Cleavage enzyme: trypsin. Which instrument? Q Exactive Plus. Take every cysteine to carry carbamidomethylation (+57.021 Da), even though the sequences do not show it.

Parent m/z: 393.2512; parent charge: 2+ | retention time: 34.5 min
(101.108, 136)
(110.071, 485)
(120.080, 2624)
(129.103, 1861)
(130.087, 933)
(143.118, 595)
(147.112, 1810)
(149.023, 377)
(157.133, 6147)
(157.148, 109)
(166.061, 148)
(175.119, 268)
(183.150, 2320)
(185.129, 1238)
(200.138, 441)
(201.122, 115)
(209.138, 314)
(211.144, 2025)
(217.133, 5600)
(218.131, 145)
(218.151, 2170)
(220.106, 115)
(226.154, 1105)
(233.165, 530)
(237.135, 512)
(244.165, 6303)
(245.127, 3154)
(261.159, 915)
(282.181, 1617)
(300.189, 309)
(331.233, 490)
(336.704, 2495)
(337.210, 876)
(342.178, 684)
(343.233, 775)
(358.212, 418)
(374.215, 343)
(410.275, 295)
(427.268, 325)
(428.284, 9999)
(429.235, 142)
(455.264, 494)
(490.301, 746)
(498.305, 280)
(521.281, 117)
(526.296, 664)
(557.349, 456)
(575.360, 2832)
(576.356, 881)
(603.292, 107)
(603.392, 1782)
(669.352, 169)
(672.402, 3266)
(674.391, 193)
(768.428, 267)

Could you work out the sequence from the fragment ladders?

In neutral form, the 2+ precursor at m/z 393.2512 has a mass of 784.488 Da.

y series (read from the C-terminus; start 19.018, water plus a proton):
y1 147.112: +128.094 = K
y2 218.151: +71.039 = A
y3 331.233: +113.082 = L/I
y4 428.284: +97.051 = P
y5 575.360: +147.076 = F
y6 672.402: +97.042 = P
Step from the last y ion to MH+: 113.09 = L/I

b ladder as read from the N-terminus, with a proton (1.007) as the base:
b2 211.144: +210.137 = a mass that would fit L/I + P
b3 358.212: +147.068 = F
b4 455.264: +97.052 = P
(MH+ - H2O) less the final b ion: 312.22 = possibly R + R

The matched peptide reads LPFPIAK and has a calculated mass of 784.485 Da. The mass differences alone cannot distinguish L from I.

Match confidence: probable, 95%
Peak identities: 428.28 -> y4+ | 157.13 -> internal IA-CO | 217.13 -> internal PF-CO | 672.40 -> y6+ | 245.13 -> internal PF | 575.36 -> y5+ | 120.08 -> imm F | 336.70 -> y6++ | 183.15 -> a2+ | 218.15 -> y2+ | 211.14 -> b2+ | 129.10 -> y1-H2O+ | 147.11 -> y1+ | 282.18 -> internal PIA | 185.13 -> internal IA | 130.09 -> y1-NH3+ | 342.18 -> internal PFP | 526.30 -> internal PFPIA | 455.26 -> b4+ | 331.23 -> y3+ | 200.14 -> y2-H2O+ | 358.21 -> b3+ | 427.27 -> a4+ | 410.28 -> y4-H2O+ | 101.11 -> imm K | 201.12 -> y2-NH3+